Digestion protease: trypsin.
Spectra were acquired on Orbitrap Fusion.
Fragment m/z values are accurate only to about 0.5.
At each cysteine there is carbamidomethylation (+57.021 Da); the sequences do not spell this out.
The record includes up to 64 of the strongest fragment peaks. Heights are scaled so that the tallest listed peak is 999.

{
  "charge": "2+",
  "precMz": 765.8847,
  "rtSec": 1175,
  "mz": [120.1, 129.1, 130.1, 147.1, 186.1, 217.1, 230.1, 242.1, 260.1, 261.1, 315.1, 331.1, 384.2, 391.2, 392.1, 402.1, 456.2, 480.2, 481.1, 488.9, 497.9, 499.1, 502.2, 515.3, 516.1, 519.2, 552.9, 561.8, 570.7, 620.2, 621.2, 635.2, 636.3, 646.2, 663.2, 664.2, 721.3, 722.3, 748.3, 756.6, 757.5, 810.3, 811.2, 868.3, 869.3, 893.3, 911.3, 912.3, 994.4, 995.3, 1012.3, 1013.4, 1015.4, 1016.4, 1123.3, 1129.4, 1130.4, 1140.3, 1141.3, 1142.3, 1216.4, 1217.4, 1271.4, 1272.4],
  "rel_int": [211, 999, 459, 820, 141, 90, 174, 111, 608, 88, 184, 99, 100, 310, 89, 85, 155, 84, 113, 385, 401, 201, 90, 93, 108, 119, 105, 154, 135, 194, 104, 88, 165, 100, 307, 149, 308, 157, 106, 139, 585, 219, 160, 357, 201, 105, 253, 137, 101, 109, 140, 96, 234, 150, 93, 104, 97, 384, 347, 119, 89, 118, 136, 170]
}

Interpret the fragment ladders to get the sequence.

Precursor (2+) at m/z 765.8847: neutral mass 1529.755 Da.

Starting from water plus a proton (19.018), the y series reads from the C-terminus:
y1 147.1: +128.1 = K/Q
y2 260.1: +113.0 = L/I
y3 391.2: +131.1 = M
y4 519.2: +128.0 = K/Q
y5 620.2: +101.0 = T
y6 721.3: +101.1 = T
y7 868.3: +147.0 = F
y8 1015.4: +147.1 = F
y9 1129.4: +114.0 = N
y10 1216.4: +87.0 = S
Final y -> MH+: 314.4 = a gap that fits K/Q + W (order open)

We read the b series from the N-terminus, starting from a proton (1.007):
b2 186.1: +185.1 = a gap that fits A + N, or G + K/Q (order open)
b3 315.1: +129.0 = E
b4 402.1: +87.0 = S
b5 516.1: +114.0 = N
b6 663.2: +147.1 = F
b7 810.3: +147.1 = F
b8 911.3: +101.0 = T
b9 1012.3: +101.0 = T
b10 1140.3: +128.0 = K/Q
b11 1271.4: +131.1 = M
MH+ less water exceeds the last b ion by 241.4, corresponding to a gap that fits K/Q + L/I (order open)

Partial sequence: [185.1]ESNFFTT(K/Q)ML(K/Q). Read L as L or I.

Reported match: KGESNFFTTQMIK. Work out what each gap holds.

- KG: calculated 185.116, observed 185.1
Calculated mass 1529.755 Da; observed 1529.755 Da.

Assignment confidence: firm
Peak annotations: imm F = 120.1 | y(1)-H2O = 129.1 | y(1) = 147.1 | b(2) = 186.1 | y(2)-H2O = 242.1 | y(2) = 260.1 | b(3) = 315.1 | b(4)-H2O = 384.2 | y(3) = 391.2 | y(3) M+1 = 392.1 | b(4) = 402.1 | b(8)++ = 456.2 | y(4)-NH3 = 502.2 | b(5) = 516.1 | y(4) = 519.2 | y(5) = 620.2 | y(5) M+1 = 621.2 | a(6) = 635.2 | b(11)++ = 636.3 | b(6)-NH3 = 646.2 | b(6) = 663.2 | b(6) M+1 = 664.2 | y(6) = 721.3 | y(6) M+1 = 722.3 | b(7) = 810.3 | y(7) = 868.3 | y(7) M+1 = 869.3 | b(8)-H2O = 893.3 | b(8) = 911.3 | b(8) M+1 = 912.3 | b(9)-H2O = 994.4 | b(9)-NH3 = 995.3 | b(9) = 1012.3 | b(9) M+1 = 1013.4 | y(8) = 1015.4 | y(8) M+1 = 1016.4 | b(10)-NH3 = 1123.3 | y(9) = 1129.4 | b(10) = 1140.3 | b(10) M+1 = 1141.3 | y(10) = 1216.4 | b(11) = 1271.4